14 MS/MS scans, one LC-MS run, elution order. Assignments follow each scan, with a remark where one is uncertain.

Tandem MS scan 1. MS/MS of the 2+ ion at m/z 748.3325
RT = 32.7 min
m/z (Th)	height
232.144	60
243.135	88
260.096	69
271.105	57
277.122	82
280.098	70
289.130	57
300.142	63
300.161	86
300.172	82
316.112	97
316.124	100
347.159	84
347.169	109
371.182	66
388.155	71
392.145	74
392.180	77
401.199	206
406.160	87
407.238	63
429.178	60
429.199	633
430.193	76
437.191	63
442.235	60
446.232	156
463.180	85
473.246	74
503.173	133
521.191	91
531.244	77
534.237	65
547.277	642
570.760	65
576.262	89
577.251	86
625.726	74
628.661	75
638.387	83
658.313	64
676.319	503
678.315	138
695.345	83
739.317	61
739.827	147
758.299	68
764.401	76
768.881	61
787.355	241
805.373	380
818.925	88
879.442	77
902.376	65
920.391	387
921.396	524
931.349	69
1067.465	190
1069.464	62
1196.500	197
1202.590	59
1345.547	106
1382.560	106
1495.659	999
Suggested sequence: VGE[+14.0157]EFDEETVDGR
Estimated confidence: 0.80
Assigned peaks:
* 232.14 = y2
* 347.17 = y3
* 392.15 = int EFD
* 401.20 = a4
* 429.20 = b4
* 446.23 = y4
* 521.19 = int EFDE
* 534.24 = y9++
* 547.28 = y5
* 576.26 = b5
* 658.31 = y6-H2O
* 676.32 = y6
* 739.32 = p-H2O++
* 739.83 = p-NH3++
* 787.36 = y7-H2O
* 805.37 = y7
* 902.38 = y8-H2O
* 920.39 = y8
* 931.35 = b8-H2O
* 1067.47 = y9
* 1196.50 = y10
* 1495.66 = p

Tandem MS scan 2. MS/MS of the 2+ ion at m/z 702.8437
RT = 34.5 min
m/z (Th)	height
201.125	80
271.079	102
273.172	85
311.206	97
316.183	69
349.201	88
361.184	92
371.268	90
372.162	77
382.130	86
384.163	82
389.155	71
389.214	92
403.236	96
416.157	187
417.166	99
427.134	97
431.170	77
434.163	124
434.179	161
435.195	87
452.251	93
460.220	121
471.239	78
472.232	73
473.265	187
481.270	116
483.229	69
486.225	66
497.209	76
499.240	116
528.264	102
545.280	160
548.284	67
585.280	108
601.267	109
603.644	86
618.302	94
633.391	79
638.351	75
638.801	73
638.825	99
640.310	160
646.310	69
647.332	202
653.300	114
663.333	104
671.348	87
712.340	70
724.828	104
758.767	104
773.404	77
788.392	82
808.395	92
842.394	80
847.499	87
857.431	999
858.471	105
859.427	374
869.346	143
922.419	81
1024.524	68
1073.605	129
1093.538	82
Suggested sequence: SMQSLPQSPC[+57.0215]IR via the M+1 peak
Estimated confidence: 0.65
Assigned peaks:
* 416.16 = b4-H2O
* 434.16 = b4
* 460.22 = int MQSL
* 528.26 = y4-NH3
* 545.28 = y4
* 857.43 = y7

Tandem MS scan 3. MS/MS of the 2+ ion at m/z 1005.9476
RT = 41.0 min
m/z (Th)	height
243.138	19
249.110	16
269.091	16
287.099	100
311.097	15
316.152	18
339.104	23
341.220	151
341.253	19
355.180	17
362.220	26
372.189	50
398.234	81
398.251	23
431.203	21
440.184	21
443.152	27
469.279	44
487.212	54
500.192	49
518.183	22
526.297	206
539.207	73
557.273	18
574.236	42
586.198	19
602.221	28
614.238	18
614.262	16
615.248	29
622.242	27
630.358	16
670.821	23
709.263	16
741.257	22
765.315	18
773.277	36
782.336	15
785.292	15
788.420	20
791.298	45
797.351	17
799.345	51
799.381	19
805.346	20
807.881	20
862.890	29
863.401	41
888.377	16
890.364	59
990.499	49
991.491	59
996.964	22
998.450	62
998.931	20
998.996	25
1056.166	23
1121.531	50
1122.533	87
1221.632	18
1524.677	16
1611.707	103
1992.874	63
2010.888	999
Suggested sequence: unknown

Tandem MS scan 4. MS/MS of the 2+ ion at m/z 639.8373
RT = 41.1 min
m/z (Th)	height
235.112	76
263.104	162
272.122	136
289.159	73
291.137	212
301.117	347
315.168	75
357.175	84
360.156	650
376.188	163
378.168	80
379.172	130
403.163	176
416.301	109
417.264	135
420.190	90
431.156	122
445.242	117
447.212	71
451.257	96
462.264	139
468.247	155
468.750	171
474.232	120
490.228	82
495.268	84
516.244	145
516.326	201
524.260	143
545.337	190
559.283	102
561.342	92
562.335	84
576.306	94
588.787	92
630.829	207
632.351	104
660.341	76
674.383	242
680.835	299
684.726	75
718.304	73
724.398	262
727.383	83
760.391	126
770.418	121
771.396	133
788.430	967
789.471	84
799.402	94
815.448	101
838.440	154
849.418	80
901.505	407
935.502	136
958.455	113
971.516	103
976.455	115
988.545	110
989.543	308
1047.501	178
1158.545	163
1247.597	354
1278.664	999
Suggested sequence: [+27.9949]-VYSLNEELRK
Estimated confidence: 0.90
Formula: C56H91N15O19
Share of listed intensity explained: 45%
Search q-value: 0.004
Order taken from the database: R9-K10
Assigned peaks:
* 291.14 = b2
* 315.17 = int SLN
* 357.18 = int LNE
* 360.16 = b3-H2O
* 378.17 = b3
* 416.30 = y3
* 451.26 = y7++
* 545.34 = y4
* 576.31 = y9++
* 630.83 = p-H2O++
* 674.38 = y5
* 770.42 = y6-H2O
* 771.40 = y6-NH3
* 788.43 = y6
* 901.51 = y7
* 958.46 = b8-H2O
* 971.52 = y8-NH3
* 976.46 = b8
* 988.55 = y8
* 1278.66 = p

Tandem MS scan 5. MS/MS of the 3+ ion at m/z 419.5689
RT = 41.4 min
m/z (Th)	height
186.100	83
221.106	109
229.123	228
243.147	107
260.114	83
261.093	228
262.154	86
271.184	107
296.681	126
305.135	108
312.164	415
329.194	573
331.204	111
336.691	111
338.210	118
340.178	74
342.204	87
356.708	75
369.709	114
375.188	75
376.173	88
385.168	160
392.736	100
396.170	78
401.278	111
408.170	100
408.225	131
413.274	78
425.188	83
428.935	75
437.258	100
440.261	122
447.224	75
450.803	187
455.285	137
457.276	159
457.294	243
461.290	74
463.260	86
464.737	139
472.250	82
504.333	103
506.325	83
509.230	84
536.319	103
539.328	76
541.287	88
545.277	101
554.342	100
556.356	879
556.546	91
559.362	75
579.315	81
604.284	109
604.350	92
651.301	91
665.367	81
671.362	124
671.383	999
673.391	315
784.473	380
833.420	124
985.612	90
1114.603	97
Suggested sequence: VMQ[+0.9840]LLDVKPGR
Estimated confidence: 0.80
Also possible: VMQLLDVKPGR via the M+1 peak (0.15)
The 1 Da shift has two readings: isotope or deamidation.
Assigned peaks (first sequence):
* 312.16 = y3-NH3
* 329.19 = y3
* 342.20 = int LLD
* 392.74 = y7++
* 440.26 = y4-NH3
* 457.29 = y4
* 539.33 = y5-NH3
* 556.36 = y5
* 579.32 = y10++
* 671.38 = y6
* 784.47 = y7

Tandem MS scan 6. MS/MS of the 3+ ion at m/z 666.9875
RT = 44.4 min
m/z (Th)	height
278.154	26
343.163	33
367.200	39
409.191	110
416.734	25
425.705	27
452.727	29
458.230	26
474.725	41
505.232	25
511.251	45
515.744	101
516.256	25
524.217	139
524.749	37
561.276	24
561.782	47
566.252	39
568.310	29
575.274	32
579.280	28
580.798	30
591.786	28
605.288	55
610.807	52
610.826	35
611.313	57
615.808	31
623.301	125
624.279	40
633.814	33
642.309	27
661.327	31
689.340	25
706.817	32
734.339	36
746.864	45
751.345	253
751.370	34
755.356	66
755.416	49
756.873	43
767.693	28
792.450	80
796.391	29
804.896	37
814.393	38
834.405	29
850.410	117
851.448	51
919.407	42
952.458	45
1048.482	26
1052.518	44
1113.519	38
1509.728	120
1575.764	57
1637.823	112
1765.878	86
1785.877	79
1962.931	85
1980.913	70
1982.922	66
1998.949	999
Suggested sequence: no confident match

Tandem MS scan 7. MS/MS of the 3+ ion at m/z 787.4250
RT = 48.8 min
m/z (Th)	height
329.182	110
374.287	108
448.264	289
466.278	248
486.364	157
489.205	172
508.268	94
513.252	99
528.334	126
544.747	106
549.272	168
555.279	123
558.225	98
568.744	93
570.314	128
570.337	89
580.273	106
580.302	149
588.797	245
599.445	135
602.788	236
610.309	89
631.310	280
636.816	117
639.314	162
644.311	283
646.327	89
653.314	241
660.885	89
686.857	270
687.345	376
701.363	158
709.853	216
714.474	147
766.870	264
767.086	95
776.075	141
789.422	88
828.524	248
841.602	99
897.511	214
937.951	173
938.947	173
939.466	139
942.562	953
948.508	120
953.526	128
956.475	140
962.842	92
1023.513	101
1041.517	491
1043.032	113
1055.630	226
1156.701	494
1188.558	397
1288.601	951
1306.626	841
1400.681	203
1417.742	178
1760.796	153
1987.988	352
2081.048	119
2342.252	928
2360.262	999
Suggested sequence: no peptide assigned

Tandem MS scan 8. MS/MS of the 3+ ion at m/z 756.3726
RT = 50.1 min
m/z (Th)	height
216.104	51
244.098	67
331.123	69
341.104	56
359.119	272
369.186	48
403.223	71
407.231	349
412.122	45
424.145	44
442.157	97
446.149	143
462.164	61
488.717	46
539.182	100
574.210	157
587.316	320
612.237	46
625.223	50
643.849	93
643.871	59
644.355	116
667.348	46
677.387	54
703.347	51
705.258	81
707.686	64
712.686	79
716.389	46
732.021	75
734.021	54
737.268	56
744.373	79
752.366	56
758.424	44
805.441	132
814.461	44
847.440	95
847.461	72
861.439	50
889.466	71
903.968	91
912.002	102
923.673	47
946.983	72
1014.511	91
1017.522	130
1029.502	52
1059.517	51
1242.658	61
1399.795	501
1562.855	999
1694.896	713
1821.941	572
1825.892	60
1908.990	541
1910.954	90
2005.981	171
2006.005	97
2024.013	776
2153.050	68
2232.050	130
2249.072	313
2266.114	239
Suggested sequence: GGEDSQMYIIR[+14.0157]P[+15.9949]DPLGTPYK
Estimated confidence: 0.20
Also possible: GGEDSQMYIIR[+14.0157]PDP[+15.9949]LGTPYK (0.20)
The site of the modification is ambiguous.
Assigned peaks (first sequence):
* 331.12 = a4
* 341.10 = b4-H2O
* 359.12 = b4
* 407.23 = y3
* 446.15 = b5
* 462.16 = int DSQM
* 574.21 = b6
* 587.32 = y10++
* 643.85 = y11++
* 644.36 = y11++ 13C
* 705.26 = b7
* 847.46 = y14++
* 1399.80 = y12
* 1562.86 = y13
* 1821.94 = y15
* 1908.99 = y16
* 2006.01 = y17-H2O
* 2024.01 = y17
* 2153.05 = y18

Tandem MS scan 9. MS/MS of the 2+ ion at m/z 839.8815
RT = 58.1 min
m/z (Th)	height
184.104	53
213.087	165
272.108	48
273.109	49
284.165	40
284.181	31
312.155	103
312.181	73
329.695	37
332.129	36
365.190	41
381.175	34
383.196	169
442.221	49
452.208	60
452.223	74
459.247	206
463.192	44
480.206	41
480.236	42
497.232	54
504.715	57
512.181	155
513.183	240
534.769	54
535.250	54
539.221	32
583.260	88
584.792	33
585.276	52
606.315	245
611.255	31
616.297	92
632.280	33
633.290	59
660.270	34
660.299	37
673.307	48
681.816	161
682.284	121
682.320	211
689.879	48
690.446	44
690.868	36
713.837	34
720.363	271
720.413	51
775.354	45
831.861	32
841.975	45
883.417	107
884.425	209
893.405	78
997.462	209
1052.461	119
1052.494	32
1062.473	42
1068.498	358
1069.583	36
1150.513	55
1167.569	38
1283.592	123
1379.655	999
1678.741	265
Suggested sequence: C[+39.9949]GVPDVANYNFFHR
Estimated confidence: 0.70
Assigned peaks:
* 213.09 = int PD
* 272.11 = a3
* 312.16 = int VPD
* 312.18 = y2
* 442.22 = y3-NH3
* 459.25 = y3
* 463.19 = int ANYN
* 512.18 = b5
* 606.32 = y4
* 611.26 = b6
* 633.29 = y10-NH3++
* 660.30 = int PDVANY
* 681.82 = y11-NH3++
* 682.28 = b7
* 682.32 = y11-NH3++ 13C
* 720.36 = y5
* 883.42 = y6
* 997.46 = y7
* 1068.50 = y8
* 1167.57 = y9
* 1379.66 = y11
* 1678.74 = p

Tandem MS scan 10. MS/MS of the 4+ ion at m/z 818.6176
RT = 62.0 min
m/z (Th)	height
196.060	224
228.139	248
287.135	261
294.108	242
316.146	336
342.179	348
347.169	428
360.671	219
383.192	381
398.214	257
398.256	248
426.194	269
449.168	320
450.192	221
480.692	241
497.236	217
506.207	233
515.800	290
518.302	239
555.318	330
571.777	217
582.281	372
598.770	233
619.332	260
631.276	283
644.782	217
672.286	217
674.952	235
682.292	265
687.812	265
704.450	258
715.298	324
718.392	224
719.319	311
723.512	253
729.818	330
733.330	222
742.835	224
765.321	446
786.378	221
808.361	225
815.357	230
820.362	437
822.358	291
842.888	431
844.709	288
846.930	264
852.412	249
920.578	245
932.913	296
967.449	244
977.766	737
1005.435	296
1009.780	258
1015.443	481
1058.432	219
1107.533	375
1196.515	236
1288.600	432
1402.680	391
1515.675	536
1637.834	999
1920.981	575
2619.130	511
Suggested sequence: no confident match

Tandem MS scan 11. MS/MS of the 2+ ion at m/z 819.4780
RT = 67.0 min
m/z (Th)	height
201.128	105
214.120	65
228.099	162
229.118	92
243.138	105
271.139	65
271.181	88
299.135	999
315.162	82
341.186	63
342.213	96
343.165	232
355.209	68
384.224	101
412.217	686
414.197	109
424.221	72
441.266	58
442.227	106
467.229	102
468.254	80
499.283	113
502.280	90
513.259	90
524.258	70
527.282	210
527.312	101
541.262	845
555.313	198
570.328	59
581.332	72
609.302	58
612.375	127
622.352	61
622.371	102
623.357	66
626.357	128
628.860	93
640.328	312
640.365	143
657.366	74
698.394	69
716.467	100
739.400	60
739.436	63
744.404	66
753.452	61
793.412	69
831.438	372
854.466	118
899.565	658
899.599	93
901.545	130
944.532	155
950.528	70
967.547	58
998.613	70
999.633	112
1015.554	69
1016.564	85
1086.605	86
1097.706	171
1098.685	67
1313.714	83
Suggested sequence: [+27.9949]-QAAIEVVPSASALIIK
Estimated confidence: 0.40
Assigned peaks:
* 228.10 = b2
* 229.12 = int EV
* 271.14 = a3
* 299.14 = b3
* 384.22 = a4
* 412.22 = b4
* 414.20 = int PSASA
* 527.28 = int PSASAL
* 541.26 = b5
* 640.33 = b6
* 739.40 = b7
* 899.57 = y9
* 998.61 = y10
* 1097.71 = y11

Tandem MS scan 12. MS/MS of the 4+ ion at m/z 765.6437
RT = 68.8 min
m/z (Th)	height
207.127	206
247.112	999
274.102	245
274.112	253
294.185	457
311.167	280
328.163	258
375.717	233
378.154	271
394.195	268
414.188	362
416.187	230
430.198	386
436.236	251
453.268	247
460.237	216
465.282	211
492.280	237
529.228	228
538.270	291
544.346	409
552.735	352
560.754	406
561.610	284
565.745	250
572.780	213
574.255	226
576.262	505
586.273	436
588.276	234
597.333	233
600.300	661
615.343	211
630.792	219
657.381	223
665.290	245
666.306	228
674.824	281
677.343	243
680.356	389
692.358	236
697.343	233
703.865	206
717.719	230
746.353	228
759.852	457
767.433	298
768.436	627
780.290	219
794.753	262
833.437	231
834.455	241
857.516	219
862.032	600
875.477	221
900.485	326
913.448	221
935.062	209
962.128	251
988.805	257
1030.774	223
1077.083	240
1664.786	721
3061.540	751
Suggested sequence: PHC[+57.0215]GEAGSITHLVSAFLTADNISHGLNLK
Estimated confidence: 0.60
Assigned peaks:
* 207.13 = a2
* 375.72 = y7-H2O++
* 544.35 = y5
* 574.26 = b11++
* 630.79 = b12++
* 717.72 = y20+++
* 768.44 = y7
* 900.49 = y17++
* 1664.79 = b16

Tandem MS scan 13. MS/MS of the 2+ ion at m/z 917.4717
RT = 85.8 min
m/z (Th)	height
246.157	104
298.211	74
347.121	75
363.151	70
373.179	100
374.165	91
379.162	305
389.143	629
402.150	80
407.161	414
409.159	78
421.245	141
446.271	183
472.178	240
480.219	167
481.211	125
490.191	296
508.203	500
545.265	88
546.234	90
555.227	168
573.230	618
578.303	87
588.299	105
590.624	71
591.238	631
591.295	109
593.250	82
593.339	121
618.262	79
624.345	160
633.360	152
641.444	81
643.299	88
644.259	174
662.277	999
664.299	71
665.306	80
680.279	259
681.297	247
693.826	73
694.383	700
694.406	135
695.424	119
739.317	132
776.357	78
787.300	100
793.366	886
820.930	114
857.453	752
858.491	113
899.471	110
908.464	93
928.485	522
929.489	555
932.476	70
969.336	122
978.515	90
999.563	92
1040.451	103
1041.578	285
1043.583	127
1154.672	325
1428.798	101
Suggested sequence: [+27.9949]-NTYTTALLAYTFSLAR
Estimated confidence: 0.90
Formula: C84H128N20O26
Share of listed intensity explained: 62%
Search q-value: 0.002
Order taken from the database: N1-Y3, T5-A6, S13-L14, A15-R16
Assigned peaks:
* 246.16 = y2
* 298.21 = int ALL
* 379.16 = a3
* 389.14 = b3-H2O
* 407.16 = b3
* 446.27 = y4
* 490.19 = b4-H2O
* 508.20 = b4
* 591.24 = b5-H2O
* 593.34 = y5
* 662.28 = b6-H2O
* 680.28 = b6
* 694.38 = y6
* 776.36 = b7-NH3
* 793.37 = b7
* 857.45 = y7
* 908.46 = p-H2O++
* 928.49 = y8
* 929.49 = y8 13C
* 1041.58 = y9
* 1154.67 = y10

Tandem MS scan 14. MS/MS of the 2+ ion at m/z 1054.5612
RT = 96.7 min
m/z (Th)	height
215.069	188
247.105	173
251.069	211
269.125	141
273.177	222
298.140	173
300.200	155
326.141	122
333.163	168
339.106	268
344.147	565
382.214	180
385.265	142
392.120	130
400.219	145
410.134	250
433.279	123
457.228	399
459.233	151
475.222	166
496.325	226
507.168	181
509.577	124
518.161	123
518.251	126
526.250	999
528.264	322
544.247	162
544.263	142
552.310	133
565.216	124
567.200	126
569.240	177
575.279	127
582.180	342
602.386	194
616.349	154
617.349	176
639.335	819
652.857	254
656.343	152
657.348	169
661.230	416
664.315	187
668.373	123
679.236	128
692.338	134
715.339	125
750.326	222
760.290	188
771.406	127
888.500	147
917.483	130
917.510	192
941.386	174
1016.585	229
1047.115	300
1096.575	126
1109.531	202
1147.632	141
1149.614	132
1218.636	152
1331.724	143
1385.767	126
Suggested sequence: [+27.9949]-TDVLSLFPATFVTATMIPR
Estimated confidence: 0.40
Assigned peaks:
* 344.15 = b3
* 457.23 = b4
* 526.25 = b5-H2O
* 544.26 = b5
* 617.35 = y5
* 639.34 = b6-H2O
* 652.86 = y12++
* 657.35 = b6
* 888.50 = y8

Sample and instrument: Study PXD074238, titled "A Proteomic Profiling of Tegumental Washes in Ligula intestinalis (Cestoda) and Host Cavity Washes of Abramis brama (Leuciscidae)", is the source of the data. Washes in PBS with protease inhibitors; SDS lysis, TCEP reduction, chloroacetamide alkylation, S-Trap trypsin digestion; nano-LC on Aurora C18 column, 70-min gradient; timsTOF Pro positive-mode DDA-PASEF. Experimental condition: extract: PBS wash with protease inhibitors. For digestion, trypsin was used. The mass spectrometer used for acquisition was timsTOF Pro.